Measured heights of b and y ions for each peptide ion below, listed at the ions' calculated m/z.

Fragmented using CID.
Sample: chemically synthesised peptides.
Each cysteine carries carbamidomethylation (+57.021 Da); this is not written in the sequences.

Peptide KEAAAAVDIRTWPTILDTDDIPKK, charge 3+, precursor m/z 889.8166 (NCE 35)
```text
> 258.145,1 = b2
> 275.208,1 = y2
> 321.184,1 = b7^2
> 329.182,2 = b3
> 358.203,1 = y6^2
> 372.261,12 = y3
> 378.698,1 = b8^2
> 400.219,2 = b4
> 435.240,1 = b9^2
> 466.240,1 = y8^2
> 471.256,3 = b5
> 485.345,15 = y4
> 513.291,1 = b10^2
> 542.293,3 = b6
> 563.814,1 = b11^2
> 579.324,1 = y10^2
> 600.372,7 = y5
> 629.848,1 = y11^2
> 641.362,3 = b7
> 656.854,6 = b12^2
> 678.374,3 = y12^2
> 705.380,2 = b13^2
> 715.398,1 = y6
> 755.904,1 = b14^2
> 756.389,44 = b8
> 771.414,2 = y13^2
> 812.446,6 = b15^2
> 816.446,13 = y7
> 821.938,1 = y14^2
> 868.988,9 = b16^2
> 869.473,9 = b9
> 899.989,1 = y15^2
> 926.502,14 = b17^2
> 931.473,5 = y8
> 956.531,100 = y16^2
> 977.026,1 = b18^2
> 1025.574,2 = b10
> 1034.539,12 = b19^2
> 1044.557,6 = y9
> 1092.053,35 = b20^2
> 1099.097,19 = y19^2
> 1126.621,2 = b11
> 1134.615,20 = y20^2
> 1148.595,27 = b21^2
> 1157.641,2 = y10
> 1197.121,4 = b22^2
> 1205.652,31 = y22^2
> 1258.689,1 = y11
> 1312.701,7 = b12
> 1355.742,7 = y12
> 1409.754,1 = b13
> 1510.801,1 = b14
> 1541.821,3 = y13
> 1642.869,1 = y14
> 1736.969,1 = b16
> 1798.970,1 = y15
> 1912.054,1 = y16
```

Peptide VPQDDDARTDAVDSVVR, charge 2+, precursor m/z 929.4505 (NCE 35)
```text
> 274.187,1 = y2
> 325.187,1 = b3
> 373.256,2 = y3
> 440.214,2 = b4
> 449.207,1 = b8^2
> 460.288,100 = y4
> 481.251,1 = y9^2
> 555.241,5 = b5
> 557.244,1 = b10^2
> 559.302,4 = y10^2
> 575.315,7 = y5
> 592.763,1 = b11^2
> 594.820,55 = y11^2
> 642.297,2 = b12^2
> 652.334,26 = y12^2
> 670.268,18 = b6
> 674.383,7 = y6
> 699.810,2 = b13^2
> 709.847,60 = y13^2
> 741.305,2 = b7
> 743.326,2 = b14^2
> 745.420,81 = y7
> 767.361,29 = y14^2
> 792.860,1 = b15^2
> 831.390,8 = y15^2
> 842.395,2 = b16^2
> 860.447,8 = y8
> 879.916,6 = y16^2
> 897.406,6 = b8
> 961.495,18 = y9
> 998.454,2 = b9
> 1113.481,57 = b10
> 1117.596,1 = y10
> 1184.518,4 = b11
> 1188.633,22 = y11
> 1283.586,5 = b12
> 1303.660,5 = y12
> 1398.613,74 = b13
> 1418.687,2 = y13
> 1485.645,2 = b14
> 1533.714,1 = y14
> 1584.714,3 = b15
> 1661.773,1 = y15
> 1683.782,7 = b16
```

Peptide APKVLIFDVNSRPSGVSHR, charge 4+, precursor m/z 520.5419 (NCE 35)
```text
> 169.097,1 = b2
> 175.119,2 = y1
> 200.109,1 = y3^2
> 214.782,2 = y6^3
> 247.133,1 = y7^3
> 249.643,1 = y4^2
> 255.176,1 = b5^2
> 278.154,1 = y5^2
> 299.167,1 = y8^3
> 311.718,2 = b6^2
> 312.178,2 = y2
> 328.177,1 = y9^3
> 366.192,2 = y10^3
> 370.196,1 = y7^2
> 385.252,5 = b7^2
> 396.261,2 = b4
> 399.210,16 = y3
> 399.215,16 = y11^3
> 437.557,6 = y12^3
> 442.766,29 = b8^2
> 447.594,3 = b12^3
> 448.246,6 = y8^2
> 486.580,29 = y13^3
> 491.762,18 = y9^2
> 492.300,24 = b9^2
> 498.278,12 = y4
> 509.345,22 = b5
> 524.274,1 = y14^3
> 548.784,100 = y10^2
> 549.321,100 = b10^2
> 555.300,1 = y5
> 560.986,2 = b16^3
> 592.837,3 = b11^2
> 598.318,24 = y11^2
> 622.429,24 = b6
> 635.683,4 = b18^3
> 637.690,7 = y17^3
> 642.332,3 = y6
> 655.832,51 = y12^2
> 670.041,7 = y18^3
> 670.888,11 = b12^2
> 719.414,1 = b13^2
> 729.366,23 = y13^2
> 739.385,2 = y7
> 769.497,6 = b7
> 785.908,1 = y14^2
> 791.441,2 = b15^2
> 840.975,1 = b16^2
> 842.450,1 = y15^2
> 884.491,11 = b17^2
> 884.524,11 = b8
> 891.984,1 = y16^2
> 895.486,1 = y8
> 982.518,1 = y9
> 983.592,1 = b9
> 1096.561,1 = y10
> 1097.635,1 = b10
```

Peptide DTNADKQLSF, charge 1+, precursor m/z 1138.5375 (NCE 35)
```text
> 331.125,1 = b3
> 366.202,1 = y3
> 402.162,9 = b4
> 494.261,2 = y4
> 517.189,18 = b5
> 622.356,20 = y5
> 645.284,13 = b6
> 737.383,14 = y6
> 773.342,64 = b7
> 808.420,9 = y7
> 886.427,100 = b8
> 922.463,9 = y8
> 973.458,63 = b9
> 1023.511,54 = y9
```

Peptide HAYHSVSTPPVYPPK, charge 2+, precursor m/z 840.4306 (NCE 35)
```text
> 244.166,4 = y2
> 341.218,72 = y3
> 372.167,16 = b3
> 399.231,1 = y7^2
> 442.206,1 = b8^2
> 493.271,2 = y9^2
> 504.282,21 = y4
> 509.226,24 = b4
> 539.259,2 = b10^2
> 586.322,2 = y11^2
> 596.258,16 = b5
> 603.350,3 = y5
> 654.851,15 = y12^2
> 670.325,10 = b12^2
> 695.326,56 = b6
> 700.403,5 = y6
> 718.852,12 = b13^2
> 736.383,63 = y13^2
> 767.378,6 = b14^2
> 771.901,13 = y14^2
> 782.358,17 = b7
> 797.456,88 = y7
> 883.406,28 = b8
> 898.503,24 = y8
> 980.458,1 = b9
> 985.535,65 = y9
> 1077.511,1 = b10
> 1084.604,29 = y10
> 1171.636,59 = y11
> 1176.580,21 = b11
> 1308.695,52 = y12
> 1339.643,100 = b12
> 1436.696,1 = b13
> 1471.758,27 = y13
> 1533.749,1 = b14
```

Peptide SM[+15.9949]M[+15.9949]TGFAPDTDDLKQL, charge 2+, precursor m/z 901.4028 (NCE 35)
```text
> 260.160,1 = y2
> 382.110,1 = b3
> 388.255,5 = y3
> 474.238,1 = y8^2
> 483.158,2 = b4
> 501.340,5 = y4
> 540.179,2 = b5
> 558.283,1 = y10^2
> 616.366,4 = y5
> 660.328,1 = y12^2
> 687.248,7 = b6
> 731.393,4 = y6
> 758.285,20 = b7
> 771.826,1 = b14^2
> 784.369,6 = y14^2
> 832.441,11 = y7
> 835.855,13 = b15^2
> 855.338,1 = b8
> 857.887,2 = y15^2
> 947.468,3 = y8
> 970.365,4 = b9
> 1044.521,100 = y9
> 1071.412,2 = b10
> 1115.558,39 = y10
> 1186.439,4 = b11
> 1262.626,6 = y11
> 1301.466,6 = b12
> 1319.648,10 = y12
> 1414.550,9 = b13
> 1420.695,5 = y13
> 1542.645,13 = b14
> 1567.731,3 = y14
> 1670.704,1 = b15
> 1714.766,1 = y15
```

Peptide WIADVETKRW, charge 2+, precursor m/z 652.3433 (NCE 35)
```text
> 205.097,7 = y1
> 300.171,21 = b2
> 360.195,1 = y5^2
> 361.198,11 = y2
> 371.208,10 = b3
> 409.730,13 = y6^2
> 467.243,5 = y7^2
> 472.248,5 = b8^2
> 486.235,14 = b4
> 489.293,7 = y3
> 502.762,71 = y8^2
> 550.298,31 = b9^2
> 559.304,35 = y9^2
> 585.303,8 = b5
> 590.341,24 = y4
> 714.346,4 = b6
> 719.383,39 = y5
> 815.393,3 = b7
> 818.452,37 = y6
> 933.479,26 = y7
> 943.488,2 = b8
> 1004.516,100 = y8
> 1099.589,8 = b9
> 1117.600,4 = y9
```

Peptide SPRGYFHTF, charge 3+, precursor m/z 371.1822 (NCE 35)
```text
> 166.086,22 = y1
> 171.100,2 = b3^2
> 185.092,3 = b2
> 199.611,2 = b4^2
> 267.134,100 = y2
> 276.134,5 = y4^2
> 281.143,18 = b5^2
> 341.193,9 = b3
> 357.666,11 = y5^2
> 386.177,4 = y6^2
> 398.215,2 = b4
> 404.193,5 = y3
> 423.206,41 = b7^2
> 464.227,41 = y7^2
> 473.730,48 = b8^2
> 512.754,93 = y8^2
> 551.261,23 = y4
> 561.278,3 = b5
> 708.346,3 = b6
> 714.325,2 = y5
> 771.346,1 = y6
> 845.405,1 = b7
```

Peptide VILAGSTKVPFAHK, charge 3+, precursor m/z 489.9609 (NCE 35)
```text
> 147.113,1 = y1
> 213.160,10 = b2
> 284.172,1 = y2
> 300.169,4 = y5^2
> 326.244,2 = b3
> 349.703,1 = y6^2
> 355.209,1 = y3
> 385.742,3 = b8^2
> 397.281,2 = b4
> 435.276,3 = b9^2
> 454.302,1 = b5
> 464.274,1 = y8^2
> 483.803,4 = b10^2
> 502.277,1 = y4
> 507.790,1 = y9^2
> 536.301,7 = y10^2
> 541.334,1 = b6
> 557.337,1 = b11^2
> 571.819,13 = y11^2
> 599.330,10 = y5
> 628.362,100 = y12^2
> 642.382,1 = b7
> 661.385,1 = b13^2
> 684.904,8 = y13^2
> 698.398,1 = y6
> 770.477,3 = b8
> 826.493,1 = y7
> 869.545,2 = b9
```

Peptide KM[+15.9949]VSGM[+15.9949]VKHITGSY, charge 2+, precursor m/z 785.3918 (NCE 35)
```text
> 276.138,1 = b2
> 326.135,1 = y3
> 375.206,1 = b3
> 403.214,1 = y7^2
> 427.182,5 = y4
> 447.233,1 = b8^2
> 462.238,2 = b4
> 515.762,2 = b9^2
> 519.260,1 = b5
> 526.266,1 = y9^2
> 540.266,17 = y5
> 554.776,2 = y10^2
> 572.304,7 = b10^2
> 598.292,11 = y11^2
> 622.828,6 = b11^2
> 647.827,1 = y12^2
> 651.339,6 = b12^2
> 666.295,4 = b6
> 677.325,39 = y6
> 694.855,77 = b13^2
> 721.344,100 = y13^2
> 765.363,20 = b7
> 805.420,10 = y7
> 893.458,12 = b8
> 904.489,5 = y8
> 1030.517,2 = b9
> 1051.524,3 = y9
> 1108.546,7 = y10
> 1143.601,12 = b10
> 1195.578,11 = y11
> 1244.649,5 = b11
> 1294.646,11 = y12
> 1388.703,2 = b13
> 1441.681,12 = y13
```

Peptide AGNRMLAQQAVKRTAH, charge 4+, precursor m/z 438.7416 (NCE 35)
```text
> 129.066,1 = b2
> 156.077,3 = y1
> 200.109,3 = b4^2
> 237.814,1 = y6^3
> 242.635,1 = y4^2
> 243.109,1 = b3
> 261.493,1 = y7^3
> 265.629,2 = b5^2
> 304.179,1 = y8^3
> 306.682,2 = y5^2
> 322.171,13 = b6^2
> 328.162,2 = y3
> 346.865,10 = y9^3
> 356.217,5 = y6^2
> 357.689,9 = b7^2
> 370.544,20 = y10^3
> 391.735,21 = y7^2
> 399.210,5 = b4
> 408.239,6 = y11^3
> 421.719,5 = b8^2
> 423.568,2 = b12^3
> 455.764,29 = y8^2
> 475.602,1 = b13^3
> 484.263,3 = y4
> 485.748,4 = b9^2
> 503.953,6 = y13^3
> 519.794,53 = y9^2
> 521.267,7 = b10^2
> 530.250,10 = b5
> 541.967,86 = y14^3
> 555.312,89 = y10^2
> 560.974,100 = y15^3
> 611.854,17 = y11^2
> 612.358,16 = y5
> 643.334,13 = b6
> 677.375,2 = y12^2
> 711.426,2 = y6
> 714.372,7 = b7
> 755.425,1 = y13^2
> 763.423,1 = b14^2
> 782.463,1 = y7
> 798.941,1 = b15^2
> 842.430,1 = b8
> 910.522,1 = y8
> 970.489,1 = b9
> 1041.526,1 = b10
> 1140.594,1 = b11
```